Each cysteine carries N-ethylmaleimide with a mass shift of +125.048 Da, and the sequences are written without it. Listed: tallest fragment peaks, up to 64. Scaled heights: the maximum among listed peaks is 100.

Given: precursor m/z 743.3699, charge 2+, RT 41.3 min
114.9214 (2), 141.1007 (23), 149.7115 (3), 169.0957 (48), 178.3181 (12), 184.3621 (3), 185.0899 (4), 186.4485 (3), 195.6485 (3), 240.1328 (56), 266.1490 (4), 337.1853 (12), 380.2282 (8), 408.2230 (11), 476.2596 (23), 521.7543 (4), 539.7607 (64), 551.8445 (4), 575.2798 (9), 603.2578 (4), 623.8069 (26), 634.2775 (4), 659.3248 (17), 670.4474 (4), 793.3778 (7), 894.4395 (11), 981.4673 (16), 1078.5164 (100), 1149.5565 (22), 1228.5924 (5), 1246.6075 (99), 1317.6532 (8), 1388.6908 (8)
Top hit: PAAPAPSTTTDFGPR [99%]
PTMs: none | Precursor mass error: -0.5 ppm | Intensity explained: 93% | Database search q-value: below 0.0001 | Observed mass: 1484.725 Da | Stretches of unproven order: T9-D11, F12-R15
Peak annotations: 1078.5164 y10+, 1246.6075 y12+, 539.7607 y10++, 240.1328 b3+, 169.0957 b2+, 623.8069 y12++, 476.2596 y4+, 141.1007 a2+, 1149.5565 y11+, 659.3248 y13++, 981.4673 y9+, 337.1853 b4+, 408.2230 b5+, 894.4395 y8+, 575.2798 y11++, 380.2282 a5+, 1388.6908 y14+, 1317.6532 y13+, 793.3778 y7+, 1228.5924 y12-H2O+, 185.0899 int(PS), 603.2578 int(PSTTTD), 266.1490 int(PAP)

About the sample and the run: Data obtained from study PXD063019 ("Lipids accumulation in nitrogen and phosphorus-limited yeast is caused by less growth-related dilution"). The study covers Yarrowia lipolytica and Rhodotorula toruloides. Sample conditions: strain: IFO0880; material: cells; method: label-free data-dependent acquisition, Orbitrap Fusion Lumos. The protease used was trypsin. The technique used to fragment the peptides was HCD.